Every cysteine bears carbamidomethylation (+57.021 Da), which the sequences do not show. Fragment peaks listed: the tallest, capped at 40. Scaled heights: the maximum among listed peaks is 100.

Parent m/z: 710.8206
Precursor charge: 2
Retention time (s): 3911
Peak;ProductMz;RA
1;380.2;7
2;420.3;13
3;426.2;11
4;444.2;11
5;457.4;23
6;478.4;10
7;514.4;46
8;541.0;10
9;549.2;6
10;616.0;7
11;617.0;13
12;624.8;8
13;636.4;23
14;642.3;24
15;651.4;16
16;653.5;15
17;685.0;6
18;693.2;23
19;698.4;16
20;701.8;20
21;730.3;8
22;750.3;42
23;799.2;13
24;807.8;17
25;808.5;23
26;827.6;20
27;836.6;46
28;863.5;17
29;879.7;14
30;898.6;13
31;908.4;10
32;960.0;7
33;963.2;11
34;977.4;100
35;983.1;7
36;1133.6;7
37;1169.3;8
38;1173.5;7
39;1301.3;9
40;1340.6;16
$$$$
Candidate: N[+0.9840]GN[+0.9840]GVNLNSEWSK
Chance of being right: 98%
Modified residues: deamidation on N1 and deamidation on N3
Molecular formula: C59H89N17O24
Intensity explained: 41%
Source protein: Uncharacterized protein (NPIL_72661, A0A8X6MMH5)
Measured neutral mass: 1419.627 Da
Annotated peaks: y3 = 420.3, y4 = 549.2, y5 = 636.4, y6 = 750.3, y7 = 863.5, y8 = 977.4, y10 = 1133.6, y11(2+) = 624.8, y12(2+) = 653.5, b5 = 444.2, y11-H2O(2+) = 616.0, b5-H2O = 426.2, b11-H2O = 1169.3, prec-H2O(2+) = 701.8

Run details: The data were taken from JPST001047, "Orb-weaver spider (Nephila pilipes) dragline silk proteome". The analysed material came from Nephila pilipes. Dragline silk proteins analysed by LC-MS/MS on an LTQ Orbitrap. Sample details: material: dragline silk. The peptides come from proteins digested with trypsin. Data were collected on LTQ Orbitrap. Fragment tolerance: 0.5 m/z.